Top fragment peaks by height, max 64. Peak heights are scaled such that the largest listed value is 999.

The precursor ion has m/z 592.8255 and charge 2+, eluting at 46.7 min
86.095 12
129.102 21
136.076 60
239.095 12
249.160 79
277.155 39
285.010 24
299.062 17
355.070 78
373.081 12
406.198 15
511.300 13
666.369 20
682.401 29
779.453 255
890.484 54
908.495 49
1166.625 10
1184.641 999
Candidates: {"YLEPGSIRHI": "90%"}
Molecular formula: C54H85N15O15 | Precursor error: +1.3 ppm | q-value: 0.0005
Interpreted peaks: 86.095 (imm L/I); 136.076 (imm Y); 249.160 (a2); 277.155 (b2); 406.198 (b3); 511.300 (internal PGSIR); 682.401 (y6); 779.453 (y7); 890.484 (y8-H2O); 908.495 (y8); 1184.641 (prec)

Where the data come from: This sample is of Homo sapiens origin. The sample: run type: fraction series; strain: SK-N-MC expressing HLA-A*02:01; material: cells; health: Ewing sarcoma; treatment: untreated; extract: HLA class I peptides (bb7.2 immunoprecipitation); fraction: 9. The peptides were not produced by a protease digestion step. The instrument in this experiment was Orbitrap Fusion.